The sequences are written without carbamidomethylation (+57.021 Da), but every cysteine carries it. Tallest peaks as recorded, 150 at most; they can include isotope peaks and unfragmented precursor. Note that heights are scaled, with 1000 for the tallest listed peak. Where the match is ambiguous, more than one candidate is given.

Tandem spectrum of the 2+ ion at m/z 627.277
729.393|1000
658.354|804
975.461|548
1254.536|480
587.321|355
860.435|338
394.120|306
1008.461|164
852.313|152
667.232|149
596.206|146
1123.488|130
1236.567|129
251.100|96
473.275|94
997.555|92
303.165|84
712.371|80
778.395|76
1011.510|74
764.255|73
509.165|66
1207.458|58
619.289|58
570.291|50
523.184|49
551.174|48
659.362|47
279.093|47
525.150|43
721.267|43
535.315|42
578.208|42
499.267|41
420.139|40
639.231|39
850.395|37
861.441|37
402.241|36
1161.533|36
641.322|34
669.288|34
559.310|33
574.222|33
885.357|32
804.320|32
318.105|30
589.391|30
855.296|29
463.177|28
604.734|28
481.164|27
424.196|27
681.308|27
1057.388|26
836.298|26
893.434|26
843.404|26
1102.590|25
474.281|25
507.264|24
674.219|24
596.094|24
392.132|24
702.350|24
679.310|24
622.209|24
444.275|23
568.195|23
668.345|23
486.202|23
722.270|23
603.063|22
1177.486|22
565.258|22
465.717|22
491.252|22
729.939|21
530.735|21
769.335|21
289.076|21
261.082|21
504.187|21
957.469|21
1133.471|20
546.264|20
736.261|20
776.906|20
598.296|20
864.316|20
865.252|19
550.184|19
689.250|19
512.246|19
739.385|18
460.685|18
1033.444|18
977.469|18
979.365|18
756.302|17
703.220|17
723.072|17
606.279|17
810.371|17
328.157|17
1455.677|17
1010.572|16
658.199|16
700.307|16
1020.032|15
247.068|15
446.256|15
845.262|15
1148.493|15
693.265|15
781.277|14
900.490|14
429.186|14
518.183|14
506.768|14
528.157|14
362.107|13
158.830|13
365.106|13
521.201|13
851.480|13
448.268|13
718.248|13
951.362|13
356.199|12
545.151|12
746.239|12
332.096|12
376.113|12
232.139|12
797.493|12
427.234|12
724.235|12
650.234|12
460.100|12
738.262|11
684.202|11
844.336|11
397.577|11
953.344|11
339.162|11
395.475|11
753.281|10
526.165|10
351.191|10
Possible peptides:
* DYDMAANAVAGR, probability 99%
Bond coverage: 9 of 11
Neutral mass: 1252.539 Da
Order not shown by the fragments: D1-Y2, G11-R12
Identified fragments: y2 = 232.14; a2 = 251.10; b2-H2O = 261.08; b2 = 279.09; int. AANA = 328.16; b3-H2O = 376.11; b3 = 394.12; y4 = 402.24; y5 = 473.28; y5 13C = 474.28; b4 = 525.15; y6-NH3 = 570.29; y6 = 587.32; b5 = 596.21; y7-NH3 = 641.32; y7 = 658.35; y7 13C = 659.36; b6 = 667.23; y8-NH3 = 712.37; y8 = 729.39; a7 = 753.28; b7-NH3 = 764.26; b7 = 781.28; y9-NH3 = 843.40; b8 = 852.31; y9 = 860.44; y9 13C = 861.44; b9 = 951.36; y10 = 975.46

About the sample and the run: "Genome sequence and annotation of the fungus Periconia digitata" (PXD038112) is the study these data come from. The analysed material came from Periconia digitata. Sample conditions: strain: Y3 (CNCM I-4278); material: mycelium. The proteins underwent trypsin digestion. MS/MS acquired on timsTOF Pro.